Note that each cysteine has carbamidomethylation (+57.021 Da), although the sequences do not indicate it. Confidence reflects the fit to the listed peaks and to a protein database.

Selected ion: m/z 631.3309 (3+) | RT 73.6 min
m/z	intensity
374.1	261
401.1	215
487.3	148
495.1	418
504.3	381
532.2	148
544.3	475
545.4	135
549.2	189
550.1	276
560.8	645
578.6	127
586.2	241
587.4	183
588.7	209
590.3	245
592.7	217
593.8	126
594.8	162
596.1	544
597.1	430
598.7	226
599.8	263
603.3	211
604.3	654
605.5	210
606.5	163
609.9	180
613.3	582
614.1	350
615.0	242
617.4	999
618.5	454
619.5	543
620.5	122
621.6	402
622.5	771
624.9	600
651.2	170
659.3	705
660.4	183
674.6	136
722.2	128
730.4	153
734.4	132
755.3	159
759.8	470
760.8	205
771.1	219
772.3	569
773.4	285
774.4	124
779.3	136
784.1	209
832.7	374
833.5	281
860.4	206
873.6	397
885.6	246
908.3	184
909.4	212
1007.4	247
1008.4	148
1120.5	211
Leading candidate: FYDPQAGEVLIDGINIK (confidence 99%)
Mods: none; Formula: C87H134N20O27; Precursor mass error: -1.0 ppm; Intensity explained: 40%; Bond coverage: 11 of 16; Observed mass: 1890.971 Da; Order not fixed by the main ion series: F1-Q5, N15-I16
Fragment matches: y3+ = 374.1, y4+ = 487.3, y5+ = 544.3, y6+ = 659.3, y7+ = 772.3, y8+ = 885.6, y11++ = 586.2, y12++ = 621.6, b5+ = 651.2, b6+ = 722.2, b7+ = 779.3, b8+ = 908.3, b9+ = 1007.4, b9++ = 504.3, b10+ = 1120.5, b10++ = 560.8, b11++ = 617.4, b14++ = 759.8, b16++ = 873.6, y5+ 13C = 545.4, y6+ 13C = 660.4, y7+ 13C = 773.4, b9+ 13C = 1008.4

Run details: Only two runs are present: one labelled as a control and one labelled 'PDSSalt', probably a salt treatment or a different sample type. Peptides were produced with trypsin as the protease. MS2 fragmentation method: CID. MS2 resolution: low (0.5 m/z tolerance).